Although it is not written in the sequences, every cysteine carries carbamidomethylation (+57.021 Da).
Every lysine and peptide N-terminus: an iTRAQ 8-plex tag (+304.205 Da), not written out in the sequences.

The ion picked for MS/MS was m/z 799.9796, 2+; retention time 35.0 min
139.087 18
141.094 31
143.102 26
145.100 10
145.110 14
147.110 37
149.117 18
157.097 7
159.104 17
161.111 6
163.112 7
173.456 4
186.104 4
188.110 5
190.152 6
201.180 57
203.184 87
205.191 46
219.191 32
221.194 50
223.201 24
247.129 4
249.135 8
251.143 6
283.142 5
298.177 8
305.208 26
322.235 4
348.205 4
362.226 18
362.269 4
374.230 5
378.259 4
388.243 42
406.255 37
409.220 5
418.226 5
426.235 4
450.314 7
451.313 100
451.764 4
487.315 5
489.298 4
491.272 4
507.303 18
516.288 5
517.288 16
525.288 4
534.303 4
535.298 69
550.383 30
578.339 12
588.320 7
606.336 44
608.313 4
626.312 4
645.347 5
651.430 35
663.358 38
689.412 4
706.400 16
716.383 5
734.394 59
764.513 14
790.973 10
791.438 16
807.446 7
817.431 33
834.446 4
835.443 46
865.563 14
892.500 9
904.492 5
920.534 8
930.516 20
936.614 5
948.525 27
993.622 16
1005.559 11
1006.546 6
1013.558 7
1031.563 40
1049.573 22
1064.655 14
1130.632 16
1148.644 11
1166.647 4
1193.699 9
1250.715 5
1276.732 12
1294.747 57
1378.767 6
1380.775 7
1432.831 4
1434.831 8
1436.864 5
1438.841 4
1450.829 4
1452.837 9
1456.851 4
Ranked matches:
* TEAGATLTVK | very strong
PTMs: only the fixed ones | Monoisotopic mass: 1597.9500 Da | Precursor error: -3.4 ppm | Share of listed intensity explained: 47% | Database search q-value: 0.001 | Order taken from the database: none
What each peak is: 378.26 (a1), 406.26 (b1), 451.31 (y1), 507.30 (a2), 517.29 (b2-H2O), 535.30 (b2), 550.38 (y2), 578.34 (a3), 588.32 (b3-H2O), 606.34 (b3), 645.35 (b4-H2O), 651.43 (y3), 663.36 (b4), 706.40 (a5), 716.38 (b5-H2O), 734.39 (b5), 764.51 (y4), 790.97 (precursor-H2O++), 807.45 (a6), 817.43 (b6-H2O), 835.44 (b6), 865.56 (y5), 920.53 (a7), 930.52 (b7-H2O), 948.53 (b7), 993.62 (y7), 1031.56 (b8-H2O), 1049.57 (b8), 1064.66 (y8), 1130.63 (b9-H2O), 1148.64 (b9), 1193.70 (y9)

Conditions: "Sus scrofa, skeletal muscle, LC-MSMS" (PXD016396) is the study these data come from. The sample was taken from Sus scrofa domesticus. Sample details: run type: fraction series; strain: Duroc x Landrace x Large White crossbred; material: longissimus dorsi skeletal muscle; multiplexed diets: control (1.31% lysine), lysine deficiency (0.83% lysine), lysine rescue, pooled reference; fraction: 12. Proteolysis: trypsin. The peptide ions were fragmented by HCD; the mass spectrometer was Orbitrap Fusion.